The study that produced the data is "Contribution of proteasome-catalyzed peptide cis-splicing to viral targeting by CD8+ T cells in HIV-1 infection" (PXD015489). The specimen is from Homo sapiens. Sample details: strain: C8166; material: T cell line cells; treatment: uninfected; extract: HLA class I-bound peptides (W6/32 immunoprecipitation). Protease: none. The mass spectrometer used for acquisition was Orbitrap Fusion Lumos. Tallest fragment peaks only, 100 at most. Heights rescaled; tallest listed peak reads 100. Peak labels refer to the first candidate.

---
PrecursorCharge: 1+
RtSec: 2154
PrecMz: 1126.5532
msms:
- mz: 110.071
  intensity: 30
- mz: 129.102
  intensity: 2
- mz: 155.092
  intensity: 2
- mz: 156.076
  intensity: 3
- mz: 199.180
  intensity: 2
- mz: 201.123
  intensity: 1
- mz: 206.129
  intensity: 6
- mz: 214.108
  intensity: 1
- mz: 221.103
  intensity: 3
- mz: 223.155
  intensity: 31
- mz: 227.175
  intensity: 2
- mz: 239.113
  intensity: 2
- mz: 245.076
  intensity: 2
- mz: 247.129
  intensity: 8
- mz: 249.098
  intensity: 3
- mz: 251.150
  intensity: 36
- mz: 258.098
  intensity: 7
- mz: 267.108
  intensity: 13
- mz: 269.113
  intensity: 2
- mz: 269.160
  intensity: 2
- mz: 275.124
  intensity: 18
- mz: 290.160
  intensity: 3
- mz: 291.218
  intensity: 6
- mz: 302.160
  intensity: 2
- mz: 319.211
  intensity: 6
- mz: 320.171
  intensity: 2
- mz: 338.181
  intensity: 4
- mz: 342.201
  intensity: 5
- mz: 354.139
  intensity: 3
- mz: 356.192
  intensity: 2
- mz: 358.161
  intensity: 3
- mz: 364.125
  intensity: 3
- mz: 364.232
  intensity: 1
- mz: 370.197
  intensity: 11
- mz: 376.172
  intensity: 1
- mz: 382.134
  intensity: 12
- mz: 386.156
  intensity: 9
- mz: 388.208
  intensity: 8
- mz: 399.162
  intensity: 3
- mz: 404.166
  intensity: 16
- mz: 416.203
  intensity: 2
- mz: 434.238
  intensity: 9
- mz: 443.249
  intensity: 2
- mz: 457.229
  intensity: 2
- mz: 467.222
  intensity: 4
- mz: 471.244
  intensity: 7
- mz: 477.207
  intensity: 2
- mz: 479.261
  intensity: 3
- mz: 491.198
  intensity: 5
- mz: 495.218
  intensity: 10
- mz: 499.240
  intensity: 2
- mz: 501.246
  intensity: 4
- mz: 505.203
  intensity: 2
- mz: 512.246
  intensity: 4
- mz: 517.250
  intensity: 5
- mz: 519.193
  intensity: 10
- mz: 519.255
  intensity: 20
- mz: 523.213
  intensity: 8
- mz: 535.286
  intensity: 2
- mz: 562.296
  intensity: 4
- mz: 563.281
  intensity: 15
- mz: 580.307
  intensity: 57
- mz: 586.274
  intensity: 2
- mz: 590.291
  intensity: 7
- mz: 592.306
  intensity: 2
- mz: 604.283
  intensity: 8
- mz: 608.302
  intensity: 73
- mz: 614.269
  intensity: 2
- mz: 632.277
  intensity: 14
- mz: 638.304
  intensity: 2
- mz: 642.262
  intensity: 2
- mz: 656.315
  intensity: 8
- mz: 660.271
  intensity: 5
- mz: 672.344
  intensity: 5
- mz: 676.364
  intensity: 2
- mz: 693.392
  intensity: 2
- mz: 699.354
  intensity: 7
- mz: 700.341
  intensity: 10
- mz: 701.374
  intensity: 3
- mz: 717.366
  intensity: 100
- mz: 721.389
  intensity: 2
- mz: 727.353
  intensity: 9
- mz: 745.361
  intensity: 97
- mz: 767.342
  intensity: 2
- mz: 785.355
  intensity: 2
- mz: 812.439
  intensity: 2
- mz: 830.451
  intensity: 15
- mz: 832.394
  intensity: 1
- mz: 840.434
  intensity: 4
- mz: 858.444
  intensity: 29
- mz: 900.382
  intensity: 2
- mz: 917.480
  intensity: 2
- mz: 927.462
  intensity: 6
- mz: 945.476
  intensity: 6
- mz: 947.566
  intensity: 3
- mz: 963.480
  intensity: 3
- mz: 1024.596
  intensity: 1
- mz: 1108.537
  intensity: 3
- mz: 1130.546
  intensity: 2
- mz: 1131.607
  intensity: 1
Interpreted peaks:
  110.071 immonium H
  199.180 a(2)
  227.175 b(2)
  269.113 y(2)
  320.171 internal HIS-H2O
  338.181 internal HIS
  342.201 b(3)
  358.161 internal LDE
  364.125 internal DEH-H2O
  382.134 internal DEH
  386.156 internal EHH-H2O
  388.208 internal HHI
  404.166 internal EHH
  443.249 a(4)
  471.244 b(4)
  495.218 internal LDEH
  501.246 y(4)-H2O
  517.250 internal EHHI
  519.193 internal DEHH
  519.255 y(4)
  580.307 a(5)
  590.291 b(5)-H2O
  608.302 b(5)
  638.304 y(5)-H2O
  656.315 y(5)
  717.366 a(6)
  727.353 b(6)-H2O
  745.361 b(6)
  767.342 y(6)-H2O
  785.355 y(6)
  830.451 a(7)
  840.434 b(7)-H2O
  858.444 b(7)
  900.382 y(7)
  917.480 a(8)
  927.462 b(8)-H2O
  945.476 b(8)
  1108.537 prec-H2O
Potential peptides: {"LLDEHHISY": "99%"}
Modifications: none
Chemical formula: C51H75N13O16
Calculated monoisotopic mass: 1125.5455 Da
Source protein: Cytospin-A (SPECC1L, Q69YQ0)
Neutral mass: 1125.546 Da
Residues whose order the peaks leave open: none